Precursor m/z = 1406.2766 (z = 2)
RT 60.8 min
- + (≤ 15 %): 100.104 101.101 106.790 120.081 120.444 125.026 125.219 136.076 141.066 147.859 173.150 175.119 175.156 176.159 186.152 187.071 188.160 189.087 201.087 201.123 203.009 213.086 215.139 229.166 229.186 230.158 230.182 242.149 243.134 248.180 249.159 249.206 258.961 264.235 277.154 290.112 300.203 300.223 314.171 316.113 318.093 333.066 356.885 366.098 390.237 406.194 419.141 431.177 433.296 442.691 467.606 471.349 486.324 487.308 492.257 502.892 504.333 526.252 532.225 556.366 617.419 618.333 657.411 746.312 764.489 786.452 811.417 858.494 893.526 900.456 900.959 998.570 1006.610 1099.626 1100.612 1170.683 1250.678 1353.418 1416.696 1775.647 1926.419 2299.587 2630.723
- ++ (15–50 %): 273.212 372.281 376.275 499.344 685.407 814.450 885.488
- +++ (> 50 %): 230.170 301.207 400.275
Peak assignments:
* 376.275 = y1
* 504.333 = y2
* 617.419 = y3
* 764.489 = y4
* 893.526 = y5
* 1006.610 = y6
* 301.207 = b1
* 400.275 = b2
* 499.344 = b3
* 556.366 = b4
* 685.407 = b5
* 814.450 = b6
* 885.488 = b7
* 998.570 = b8
* 1099.626 = b9
* 1416.696 = b12
* 486.324 = y2-H2O
* 487.308 = y2-NH3
* 273.212 = a1
* 372.281 = a2
* 471.349 = a3
* 657.411 = a5
* 786.452 = a6
* 187.071 = int. GE
* 189.087 = int. TS
* 201.087 = int. EA
* 215.139 = int. LT
* 242.149 = int. LQ
* 243.134 = int. LE
* 249.159 = int. LY-CO
* 277.154 = int. LY
* 314.171 = int. EAL
* 316.113 = int. GEE
* 318.093 = int. SDD
* 390.237 = int. LLY
* 406.194 = int. YLE
* 419.141 = int. TSDD
* 431.177 = int. SDDL
* 120.081 = F immonium
* 136.076 = Y immonium
* 230.170 = whole tag
Leading candidate: (tmt)-AVVGEEALTSDDLLYLEFLQK(tmt)
Reliability: near certain
PTMs: a TMT 6/10/11-plex tag on the N-terminus and a TMT 6/10/11-plex tag on K21
Elemental formula: C123[13C]8H209N25[15N]2O40
Mass error: +1.0 ppm
Organism: Mus musculus

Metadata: Derived from Mus musculus. Recorded for this sample: strain: C57BL/6 background; material: tibialis anterior muscle; health: mixed: healthy and Duchenne muscular dystrophy models; time: 16 weeks of age; multiplexed genotypes: wild type, mdx, mdx52 (3 mice each); fraction: IEF fraction 07. The protease used was trypsin. Instrument: Q Exactive (fragmentation by HCD).